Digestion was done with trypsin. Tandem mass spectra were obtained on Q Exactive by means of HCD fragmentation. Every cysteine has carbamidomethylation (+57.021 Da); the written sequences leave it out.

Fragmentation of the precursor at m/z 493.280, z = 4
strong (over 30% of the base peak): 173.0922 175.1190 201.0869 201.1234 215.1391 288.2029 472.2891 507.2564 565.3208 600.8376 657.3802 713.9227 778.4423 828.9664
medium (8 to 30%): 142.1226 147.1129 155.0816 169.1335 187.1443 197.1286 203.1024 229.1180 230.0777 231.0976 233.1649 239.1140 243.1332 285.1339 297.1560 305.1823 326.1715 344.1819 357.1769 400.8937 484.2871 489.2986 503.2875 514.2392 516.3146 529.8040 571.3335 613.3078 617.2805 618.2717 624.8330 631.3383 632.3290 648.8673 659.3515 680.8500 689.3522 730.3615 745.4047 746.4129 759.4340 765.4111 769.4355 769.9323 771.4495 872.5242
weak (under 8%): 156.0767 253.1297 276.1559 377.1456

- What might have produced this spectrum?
  AELTEILAADKLEELRR [99%]

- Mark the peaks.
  {"y11++": 657.38, "y10++": 600.84, "a2+": 173.09, "y12++": 713.92, "y13++": 778.44, "b2+": 201.09, "y7++": 472.29, "y1+": 175.12, "y14++": 828.97, "y9++": 565.32, "internal LT": 215.14, "internal LT-H2O": 197.13, "internal TE": 231.10, "internal LT-CO": 187.14, "internal ELT-H2O": 326.17, "internal TE-CO": 203.10, "internal ELT": 344.18, "y8++": 529.80, "internal EL": 243.13, "y13-NH3++": 769.93, "y11-NH3++": 648.87, "y13-H2O++": 769.44, "y10+++": 400.89}

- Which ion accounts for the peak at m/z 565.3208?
  m/z 565.3208 is due to y9++, that is, the last 9 residues (ADKLEELRR), charge 2+.

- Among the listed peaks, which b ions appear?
  b2.

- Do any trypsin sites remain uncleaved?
  Yes; the enzyme missed 2, after K11 and R16.

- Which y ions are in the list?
  y1, y7, y8, y9, y10, y11, y12, y13 and y14.